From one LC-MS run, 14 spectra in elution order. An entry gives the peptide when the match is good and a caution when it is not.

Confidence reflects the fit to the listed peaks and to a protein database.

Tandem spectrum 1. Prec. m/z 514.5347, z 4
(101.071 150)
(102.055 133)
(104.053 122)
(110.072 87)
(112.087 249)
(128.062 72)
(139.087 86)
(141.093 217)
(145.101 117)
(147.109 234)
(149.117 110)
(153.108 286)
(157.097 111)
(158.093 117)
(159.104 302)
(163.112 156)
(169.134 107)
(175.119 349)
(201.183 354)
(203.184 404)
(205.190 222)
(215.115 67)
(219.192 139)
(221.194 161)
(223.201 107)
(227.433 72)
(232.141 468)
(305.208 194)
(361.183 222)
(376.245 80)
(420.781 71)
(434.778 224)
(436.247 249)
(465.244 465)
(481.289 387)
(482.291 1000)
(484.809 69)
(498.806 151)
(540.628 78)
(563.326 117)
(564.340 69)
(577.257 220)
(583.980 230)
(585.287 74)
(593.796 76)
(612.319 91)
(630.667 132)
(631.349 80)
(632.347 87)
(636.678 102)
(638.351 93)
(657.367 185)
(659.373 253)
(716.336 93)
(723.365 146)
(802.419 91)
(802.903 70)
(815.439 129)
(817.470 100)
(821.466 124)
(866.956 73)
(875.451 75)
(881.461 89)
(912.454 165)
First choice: [+304.2054]-MK[+304.2054]QEPVRSEEGR via the M+1 peak 99%
Monoisotopic mass: 2053.1200 Da; Bonds covered: 8 of 11
Peak identities:
101.071: Imm-Q
102.055: Imm-E
104.053: Imm-M
112.087: Imm-R-NH3
158.093: y1-NH3
175.119: y1
215.115: y2-NH3
232.141: y2
361.183: y3
434.778: b2^2
436.247: b1
465.244: y8^2
498.806: b3^2
563.326: b4^2
577.257: y5
585.287: y10-NH3^2
593.796: y10^2
716.336: y6-NH3
912.454: y8-NH3

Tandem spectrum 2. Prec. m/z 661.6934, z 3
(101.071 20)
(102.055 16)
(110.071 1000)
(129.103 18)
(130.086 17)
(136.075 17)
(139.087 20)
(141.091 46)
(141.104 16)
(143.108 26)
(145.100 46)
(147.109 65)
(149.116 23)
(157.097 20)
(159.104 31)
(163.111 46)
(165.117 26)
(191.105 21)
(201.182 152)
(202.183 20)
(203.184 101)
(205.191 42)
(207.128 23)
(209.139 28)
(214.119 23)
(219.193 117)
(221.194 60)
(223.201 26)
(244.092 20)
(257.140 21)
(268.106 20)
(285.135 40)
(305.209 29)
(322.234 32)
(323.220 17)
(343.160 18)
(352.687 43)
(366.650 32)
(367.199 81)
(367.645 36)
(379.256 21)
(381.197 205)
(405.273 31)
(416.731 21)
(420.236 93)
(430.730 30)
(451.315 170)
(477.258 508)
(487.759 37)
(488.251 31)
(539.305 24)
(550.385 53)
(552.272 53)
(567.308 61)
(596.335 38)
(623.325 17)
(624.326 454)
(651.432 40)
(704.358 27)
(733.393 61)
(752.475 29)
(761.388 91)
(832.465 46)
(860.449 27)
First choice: [+304.2054]-D[+57.0215]FHVNEQTTVK[+304.2054] 70%
Peak identities:
101.071: Imm-Q
102.055: Imm-E
110.071: Imm-H
214.119: VN internal
244.092: NE internal
257.140: FH-CO internal
285.135: FH internal
305.209: intact tag
343.160: VNE internal
381.197: b3^2
430.730: b4^2
451.315: y1
477.258: b1
550.385: y2
552.272: b6^2
596.335: a2
624.326: b2
651.432: y3
733.393: a3
752.475: y4
761.388: b3
860.449: b4

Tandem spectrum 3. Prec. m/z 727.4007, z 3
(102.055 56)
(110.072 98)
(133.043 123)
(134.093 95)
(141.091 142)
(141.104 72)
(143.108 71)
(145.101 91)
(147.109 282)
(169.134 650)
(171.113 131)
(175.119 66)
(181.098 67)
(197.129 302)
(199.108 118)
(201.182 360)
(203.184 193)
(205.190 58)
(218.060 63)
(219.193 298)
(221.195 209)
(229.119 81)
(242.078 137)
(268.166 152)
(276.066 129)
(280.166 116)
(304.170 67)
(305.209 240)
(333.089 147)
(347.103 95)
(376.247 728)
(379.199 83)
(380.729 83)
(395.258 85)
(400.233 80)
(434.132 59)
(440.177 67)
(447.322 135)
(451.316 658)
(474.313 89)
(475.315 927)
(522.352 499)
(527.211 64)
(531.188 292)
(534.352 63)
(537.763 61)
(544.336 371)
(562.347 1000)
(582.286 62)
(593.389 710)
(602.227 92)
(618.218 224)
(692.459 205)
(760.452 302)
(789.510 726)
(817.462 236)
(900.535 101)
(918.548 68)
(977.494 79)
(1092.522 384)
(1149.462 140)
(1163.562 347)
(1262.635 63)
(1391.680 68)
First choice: [+304.2054]-AVSPTGC[+57.0215]DAVEPVAAK[+304.2054] 99%
Monoisotopic mass: 2179.1768 Da; Bonds covered: 14 of 15; Specificity: one end was not made by the enzyme
Peak identities:
102.055: Imm-E
133.043: Imm-C(cam)
169.134: PV-CO internal
171.113: AV internal
181.098: PT-H2O internal
197.129: PV internal
199.108: PT internal
218.060: GC[+57.0215] internal
229.119: VE internal
268.166: PVA internal
305.209: intact tag
347.103: C[+57.0215]DA internal
376.247: b1
395.258: y5^2
434.132: TGC[+57.0215]D internal
447.322: a2
451.316: y1
475.315: b2
522.352: y2
534.352: a3
544.336: b3-H2O
562.347: b3
593.389: y3
692.459: y4
760.452: b5
789.510: y5
817.462: b6
900.535: y6-H2O
918.548: y6
977.494: b7
1092.522: b8
1163.562: b9
1262.635: b10
1391.680: b11

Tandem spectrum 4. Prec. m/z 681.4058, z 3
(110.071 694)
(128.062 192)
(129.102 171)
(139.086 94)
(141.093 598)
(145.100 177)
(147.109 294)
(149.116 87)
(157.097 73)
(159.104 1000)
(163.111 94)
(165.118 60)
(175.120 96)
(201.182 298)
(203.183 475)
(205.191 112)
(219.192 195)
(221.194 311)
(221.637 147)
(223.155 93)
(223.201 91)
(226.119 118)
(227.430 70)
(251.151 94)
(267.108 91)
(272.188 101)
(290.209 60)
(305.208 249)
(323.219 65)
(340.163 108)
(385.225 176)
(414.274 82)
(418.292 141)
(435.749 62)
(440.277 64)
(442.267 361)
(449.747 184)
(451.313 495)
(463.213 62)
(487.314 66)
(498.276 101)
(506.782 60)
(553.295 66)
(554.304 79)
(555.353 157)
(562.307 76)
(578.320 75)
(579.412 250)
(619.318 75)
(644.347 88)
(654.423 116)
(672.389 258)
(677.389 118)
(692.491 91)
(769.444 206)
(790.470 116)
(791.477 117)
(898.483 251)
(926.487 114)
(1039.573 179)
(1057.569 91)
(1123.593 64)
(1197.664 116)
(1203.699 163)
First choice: [+304.2054]-HLVDEPQNLIK[+304.2054]Q 90%
Monoisotopic mass: 2041.1781 Da; Bonds covered: 8 of 11; Protein match: Albumin (ALB, P02769); Species: Bos taurus; Specificity: one end was not made by the enzyme
Peak identities:
110.071: Imm-H
221.637: b1^2
305.208: intact tag
385.225: b4^2
414.274: a1
442.267: b1
449.747: b5^2
498.276: b6^2
553.295: b7-H2O^2
555.353: b2
562.307: b7^2
619.318: b8^2
654.423: b3
769.444: b4
898.483: b5
1123.593: b7

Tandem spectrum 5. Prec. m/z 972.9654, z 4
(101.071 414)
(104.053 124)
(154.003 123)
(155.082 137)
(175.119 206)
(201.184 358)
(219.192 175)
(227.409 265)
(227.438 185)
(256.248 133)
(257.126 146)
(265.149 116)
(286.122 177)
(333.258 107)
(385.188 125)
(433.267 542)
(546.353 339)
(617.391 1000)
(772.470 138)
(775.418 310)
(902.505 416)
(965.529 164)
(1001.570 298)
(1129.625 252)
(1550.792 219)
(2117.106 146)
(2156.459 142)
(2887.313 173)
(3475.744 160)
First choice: [+304.2054]-QLAPGMVQQMQSVC[+57.0215]SDC[+57.0215]N[+0.9840]GEGEVINEK[+304.2054]DR 70%; or [+304.2054]-QLAPGMVQQMQSVC[+57.0215]SDC[+57.0215]NGEGEVINEK[+304.2054]DR via the M+1 peak 10%
The extra dalton could be deamidation or an isotope peak.
Peak identities (top candidate):
101.071: Imm-Q
104.053: Imm-M
155.082: PG internal
175.119: y1
257.126: QQ internal
286.122: PGM internal
385.188: PGMV internal
433.267: b1
546.353: b2
617.391: b3
775.418: y11^2
902.505: b6
965.529: y5
1001.570: b7
1129.625: b8

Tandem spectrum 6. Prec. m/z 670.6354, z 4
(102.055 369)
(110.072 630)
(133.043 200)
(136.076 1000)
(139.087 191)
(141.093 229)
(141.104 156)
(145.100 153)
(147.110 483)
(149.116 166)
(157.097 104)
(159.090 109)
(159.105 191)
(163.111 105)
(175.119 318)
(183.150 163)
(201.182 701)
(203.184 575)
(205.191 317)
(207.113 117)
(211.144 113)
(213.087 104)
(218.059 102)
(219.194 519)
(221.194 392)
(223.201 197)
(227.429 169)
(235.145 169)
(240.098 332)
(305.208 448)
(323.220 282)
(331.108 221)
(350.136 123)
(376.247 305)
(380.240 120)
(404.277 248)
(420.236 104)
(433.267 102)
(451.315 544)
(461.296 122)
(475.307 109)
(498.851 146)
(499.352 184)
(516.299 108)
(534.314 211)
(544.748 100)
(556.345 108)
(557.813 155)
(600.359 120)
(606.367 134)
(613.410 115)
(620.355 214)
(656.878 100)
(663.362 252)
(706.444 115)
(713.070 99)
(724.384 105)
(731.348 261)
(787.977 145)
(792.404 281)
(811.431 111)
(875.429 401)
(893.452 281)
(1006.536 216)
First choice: [+304.2054]-AGTEETIVYADIDLK[+304.2054]K[+304.2054] via the M+1 peak 99%
Monoisotopic mass: 2677.5306 Da; Bonds covered: 9 of 15; Protein match: Omega-amidase NIT2 (NIT2, A0A8C2N790); Species: Capra hircus
Peak identities:
102.055: Imm-E
136.076: Imm-Y
376.247: b1
433.267: b2
451.315: y1
498.851: y3^2
499.352: y3^2 iso1
516.299: b3-H2O
534.314: b3
663.362: b4
792.404: b5
875.429: b6-H2O
893.452: b6
1006.536: b7

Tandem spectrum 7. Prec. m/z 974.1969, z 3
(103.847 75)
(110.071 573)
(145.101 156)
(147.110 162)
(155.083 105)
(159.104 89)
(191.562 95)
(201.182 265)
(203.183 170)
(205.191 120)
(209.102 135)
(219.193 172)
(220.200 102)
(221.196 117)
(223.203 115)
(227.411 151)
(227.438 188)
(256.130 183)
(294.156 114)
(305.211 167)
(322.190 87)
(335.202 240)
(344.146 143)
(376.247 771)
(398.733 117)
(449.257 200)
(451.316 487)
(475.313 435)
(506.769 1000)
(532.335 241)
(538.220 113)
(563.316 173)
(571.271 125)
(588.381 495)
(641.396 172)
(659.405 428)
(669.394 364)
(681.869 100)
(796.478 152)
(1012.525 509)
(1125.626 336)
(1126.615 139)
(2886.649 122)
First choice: [+304.2054]-AVGHLDDLPGTLSDLSDLHAHK[+304.2054] via the M+1 peak 99%
Monoisotopic mass: 2918.5711 Da; Bonds covered: 11 of 21
Peak identities:
110.071: Imm-H
209.102: HA internal
294.156: VGH internal
305.211: intact tag
335.202: b4^2
344.146: LDD internal
376.247: b1
398.733: y4^2
449.257: b6^2
451.316: y1
475.313: b2
506.769: b7^2
532.335: b3
563.316: b8^2
571.271: PGTLSD internal
588.381: y2
641.396: y3-H2O
659.405: y3
669.394: b4
681.869: b11-H2O^2
796.478: y4
1012.525: b7
1125.626: b8

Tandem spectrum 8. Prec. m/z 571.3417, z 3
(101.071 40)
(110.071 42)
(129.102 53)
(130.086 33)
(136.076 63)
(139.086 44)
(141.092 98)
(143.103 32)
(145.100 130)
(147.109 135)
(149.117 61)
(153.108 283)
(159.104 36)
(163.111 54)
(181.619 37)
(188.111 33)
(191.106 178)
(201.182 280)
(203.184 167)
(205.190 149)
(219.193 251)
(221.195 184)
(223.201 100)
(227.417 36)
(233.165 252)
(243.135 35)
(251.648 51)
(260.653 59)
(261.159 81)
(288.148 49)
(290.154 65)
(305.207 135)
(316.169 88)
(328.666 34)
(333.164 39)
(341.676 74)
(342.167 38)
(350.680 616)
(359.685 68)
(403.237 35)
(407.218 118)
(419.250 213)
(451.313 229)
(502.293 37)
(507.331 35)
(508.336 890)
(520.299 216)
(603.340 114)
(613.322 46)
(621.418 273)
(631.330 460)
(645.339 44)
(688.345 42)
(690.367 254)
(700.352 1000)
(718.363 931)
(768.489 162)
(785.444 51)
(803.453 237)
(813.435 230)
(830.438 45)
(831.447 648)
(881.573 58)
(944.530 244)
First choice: [+304.2054]-DT[-18.0106]QSIIFLGK[+304.2054] 55%; or [+304.2054]-D[-18.0106]TQSIIFLGK[+304.2054] 30%
Same sequence; the site is what is uncertain.
Peak identities (top candidate):
101.071: Imm-Q
233.165: IF-CO internal
261.159: IF internal
451.313: y1
508.336: y2
603.340: a3
613.322: b3-H2O
621.418: y3
631.330: b3
690.367: a4
700.352: b4-H2O
718.363: b4
768.489: y4
803.453: a5
813.435: b5-H2O
831.447: b5
881.573: y5
944.530: b6

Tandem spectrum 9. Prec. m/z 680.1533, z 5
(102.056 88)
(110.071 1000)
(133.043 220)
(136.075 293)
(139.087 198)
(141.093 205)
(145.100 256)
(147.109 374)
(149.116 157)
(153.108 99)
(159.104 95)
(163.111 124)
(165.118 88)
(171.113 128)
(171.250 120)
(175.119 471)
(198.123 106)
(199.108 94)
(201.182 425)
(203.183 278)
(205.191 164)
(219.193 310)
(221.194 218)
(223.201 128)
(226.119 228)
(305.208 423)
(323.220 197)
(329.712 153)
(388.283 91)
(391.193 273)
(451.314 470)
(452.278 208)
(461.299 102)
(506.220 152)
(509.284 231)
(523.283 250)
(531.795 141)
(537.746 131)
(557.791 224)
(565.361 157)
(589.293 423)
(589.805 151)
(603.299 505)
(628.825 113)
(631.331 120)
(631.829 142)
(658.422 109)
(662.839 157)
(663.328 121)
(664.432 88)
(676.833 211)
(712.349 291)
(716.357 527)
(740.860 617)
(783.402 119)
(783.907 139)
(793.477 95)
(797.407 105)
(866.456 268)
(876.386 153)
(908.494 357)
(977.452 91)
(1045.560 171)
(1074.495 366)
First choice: [+304.2054]-FLVEDHC[+57.0215]FAGLAPQK[+304.2054]PTC[+57.0215]PLDTDR via the M+1 peak 99%
Monoisotopic mass: 3394.7263 Da; Bonds covered: 18 of 23; Protein match: DNA polymerase delta subunit 2 (POLD2, A0A8C2NE40); Species: Capra hircus
Peak identities:
102.056: Imm-E
110.071: Imm-H
133.043: Imm-C(cam)
171.113: GL internal
175.119: y1
198.123: PQ-CO internal
199.108: PT internal
226.119: PQ internal
391.193: y3
452.278: b1
506.220: y4
523.283: b6^2
537.746: y9^2
565.361: b2
603.299: b7^2
658.422: PQK[+304.2054] internal
664.432: b3
676.833: b8^2
712.349: b9^2
716.357: y6
740.860: b10^2
793.477: b4
797.407: b11^2
866.456: y12^2
876.386: y7
908.494: b5
1045.560: b6
1074.495: y9

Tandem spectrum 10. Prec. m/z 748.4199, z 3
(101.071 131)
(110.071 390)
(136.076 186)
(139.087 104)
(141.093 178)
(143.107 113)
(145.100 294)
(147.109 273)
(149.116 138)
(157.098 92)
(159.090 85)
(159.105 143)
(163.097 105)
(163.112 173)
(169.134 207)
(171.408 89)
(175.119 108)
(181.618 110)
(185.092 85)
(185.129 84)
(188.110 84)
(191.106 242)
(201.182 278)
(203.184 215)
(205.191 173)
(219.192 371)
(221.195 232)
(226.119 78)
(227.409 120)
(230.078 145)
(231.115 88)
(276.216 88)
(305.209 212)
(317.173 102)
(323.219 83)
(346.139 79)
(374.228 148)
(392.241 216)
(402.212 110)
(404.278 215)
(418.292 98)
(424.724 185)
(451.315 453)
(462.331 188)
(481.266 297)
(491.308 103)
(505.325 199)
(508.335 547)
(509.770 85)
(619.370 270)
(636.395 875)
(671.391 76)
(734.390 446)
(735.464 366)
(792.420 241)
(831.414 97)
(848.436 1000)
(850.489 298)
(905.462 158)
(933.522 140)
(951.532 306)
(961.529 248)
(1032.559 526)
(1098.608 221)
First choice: no peptide assigned

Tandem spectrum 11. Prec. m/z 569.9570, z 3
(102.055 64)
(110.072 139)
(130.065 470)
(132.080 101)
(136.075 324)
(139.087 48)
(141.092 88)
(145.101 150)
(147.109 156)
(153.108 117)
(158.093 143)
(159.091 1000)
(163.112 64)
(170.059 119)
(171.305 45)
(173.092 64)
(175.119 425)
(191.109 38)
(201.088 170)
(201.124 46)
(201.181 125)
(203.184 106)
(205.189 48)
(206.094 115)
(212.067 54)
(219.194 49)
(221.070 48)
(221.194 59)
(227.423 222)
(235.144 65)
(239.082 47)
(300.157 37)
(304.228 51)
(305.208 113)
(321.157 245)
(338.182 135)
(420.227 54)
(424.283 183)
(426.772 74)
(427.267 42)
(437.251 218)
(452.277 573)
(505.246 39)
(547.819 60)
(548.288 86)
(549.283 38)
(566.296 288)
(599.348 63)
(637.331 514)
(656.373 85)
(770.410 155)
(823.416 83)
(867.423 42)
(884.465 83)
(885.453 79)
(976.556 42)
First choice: [+304.2054]-FFGNNWAEVYR via the M+1 peak 99%
Monoisotopic mass: 1705.8519 Da; Bonds covered: 10 of 10
Peak identities:
102.055: Imm-E
136.075: Imm-Y
158.093: y1-NH3
159.091: Imm-W
173.092: AE-CO internal
175.119: y1
201.088: AE internal
300.157: AEV internal
321.157: y2-NH3
338.182: y2
420.227: y3-NH3
424.283: a1
437.251: y3
452.277: b1
548.288: y4-H2O
566.296: y4
599.348: b2
637.331: y5
656.373: b3
770.410: b4
823.416: y6
867.423: b5-NH3
884.465: b5

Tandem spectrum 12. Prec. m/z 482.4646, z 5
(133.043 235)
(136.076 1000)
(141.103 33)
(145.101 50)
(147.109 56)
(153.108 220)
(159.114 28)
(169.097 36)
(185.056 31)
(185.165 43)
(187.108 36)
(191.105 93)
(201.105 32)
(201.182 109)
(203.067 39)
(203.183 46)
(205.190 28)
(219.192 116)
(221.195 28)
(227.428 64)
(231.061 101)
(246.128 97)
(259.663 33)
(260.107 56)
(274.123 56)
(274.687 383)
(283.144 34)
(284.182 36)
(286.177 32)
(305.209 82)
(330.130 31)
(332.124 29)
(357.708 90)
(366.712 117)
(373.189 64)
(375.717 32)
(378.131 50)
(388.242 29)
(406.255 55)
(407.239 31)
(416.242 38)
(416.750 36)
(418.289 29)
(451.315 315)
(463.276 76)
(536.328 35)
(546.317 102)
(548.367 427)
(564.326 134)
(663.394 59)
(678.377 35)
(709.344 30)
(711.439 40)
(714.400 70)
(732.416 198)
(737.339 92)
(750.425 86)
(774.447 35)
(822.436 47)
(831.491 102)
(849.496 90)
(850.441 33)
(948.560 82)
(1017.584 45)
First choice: [+304.2054]-TGTVSVVC[+57.0215]LVN[+0.9840]DFYPK[+304.2054] 75%; or [+304.2054]-TGTVSVVC[+57.0215]LVNDFYPK[+304.2054] via the M+1 peak 15%
The extra dalton could be deamidation or an isotope peak.
Protein match: Ig-like domain-containing protein (A0A8C2NQS3); Species: Capra hircus
Peak identities (top candidate):
133.043: Imm-C(cam)
136.076: Imm-Y
169.097: VS-H2O internal
187.108: VS internal
203.067: N[+0.9840]D-CO internal
231.061: N[+0.9840]D internal
260.107: VC[+57.0215] internal
274.123: C[+57.0215]L internal
274.687: y2^2
286.177: VSV internal
305.209: intact tag
330.130: VN[+0.9840]D internal
373.189: VC[+57.0215]L internal
406.255: b1
451.315: y1
463.276: b2
536.328: a3
546.317: b3-H2O
548.367: y2
564.326: b3
663.394: b4
732.416: b5-H2O
750.425: b5
831.491: b6-H2O
849.496: b6
948.560: b7

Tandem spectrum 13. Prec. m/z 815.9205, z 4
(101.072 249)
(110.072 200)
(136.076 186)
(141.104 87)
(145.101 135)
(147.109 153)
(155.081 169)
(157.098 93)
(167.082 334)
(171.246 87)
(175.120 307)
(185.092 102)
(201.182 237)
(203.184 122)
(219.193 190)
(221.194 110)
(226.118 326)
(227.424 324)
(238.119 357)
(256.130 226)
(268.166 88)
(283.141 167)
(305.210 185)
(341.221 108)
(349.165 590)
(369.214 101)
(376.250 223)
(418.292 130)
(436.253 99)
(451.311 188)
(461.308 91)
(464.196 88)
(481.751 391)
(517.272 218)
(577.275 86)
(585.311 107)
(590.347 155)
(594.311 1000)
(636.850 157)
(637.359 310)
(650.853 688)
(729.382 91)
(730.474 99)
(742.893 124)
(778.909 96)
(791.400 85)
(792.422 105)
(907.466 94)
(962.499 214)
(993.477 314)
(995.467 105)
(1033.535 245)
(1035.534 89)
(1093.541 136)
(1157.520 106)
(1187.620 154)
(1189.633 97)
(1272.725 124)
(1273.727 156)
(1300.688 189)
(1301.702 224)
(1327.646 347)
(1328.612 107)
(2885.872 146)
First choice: [+304.2054]-RMPGTDAPGIPSALAFGPQVSDTLLDC[+71.0371]R 40%
Peak identities:
101.072: Imm-Q
175.120: y1
226.118: APG internal
238.119: PGT-H2O internal
256.130: PGT internal
268.166: PGI internal
283.141: GPQ internal
305.210: intact tag
349.165: y2
369.214: IPSA internal
461.308: b1
464.196: y3
481.751: b6^2
517.272: b7^2
577.275: y4
585.311: b9-H2O^2
594.311: b9^2
650.853: b10^2
742.893: b12^2
791.400: y6
962.499: b6
993.477: y8
1033.535: b7
1187.620: b9
1300.688: b10
1301.702: b10 iso1

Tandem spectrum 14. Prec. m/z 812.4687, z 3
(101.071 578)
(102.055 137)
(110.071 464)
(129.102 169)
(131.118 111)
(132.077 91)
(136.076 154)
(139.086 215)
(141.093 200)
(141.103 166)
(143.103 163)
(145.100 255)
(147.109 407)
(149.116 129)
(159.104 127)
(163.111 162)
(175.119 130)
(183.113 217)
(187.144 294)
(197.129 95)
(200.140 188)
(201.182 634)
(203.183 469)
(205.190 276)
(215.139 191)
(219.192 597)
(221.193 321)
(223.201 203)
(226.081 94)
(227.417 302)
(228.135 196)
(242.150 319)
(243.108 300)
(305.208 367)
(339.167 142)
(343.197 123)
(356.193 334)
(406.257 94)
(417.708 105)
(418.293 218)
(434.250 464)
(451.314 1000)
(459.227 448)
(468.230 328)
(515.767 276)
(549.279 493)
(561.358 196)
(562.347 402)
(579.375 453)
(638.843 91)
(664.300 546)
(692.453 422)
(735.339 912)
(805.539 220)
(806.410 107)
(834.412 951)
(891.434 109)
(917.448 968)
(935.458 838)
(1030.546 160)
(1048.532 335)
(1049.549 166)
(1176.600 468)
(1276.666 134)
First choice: [+304.2054]-EN[+0.9840]DAVTIQVLNQLIQK[+304.2054] 99%
Monoisotopic mass: 2434.3893 Da; Bonds covered: 12 of 15
Peak identities:
101.071: Imm-Q
102.055: Imm-E
187.144: TI-CO internal
215.139: TI internal
242.150: IQ internal
243.108: NQ internal
305.208: intact tag
343.197: TIQ internal
406.257: a1
434.250: b1
451.314: y1
549.279: b2
561.358: y2-H2O
562.347: y2-NH3
579.375: y2
664.300: b3
692.453: y3
735.339: b4
805.539: y4
806.410: a5
834.412: b5
917.448: b6-H2O
935.458: b6
1030.546: b7-H2O
1048.532: b7
1176.600: b8

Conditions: Organism(s): Capra hircus. Conditions of this sample: strain: Anhui white goat; material: ovary; itraq mix: prepubertal and pubertal ovaries. Proteins were digested with trypsin. Recorded on Q Exactive HF.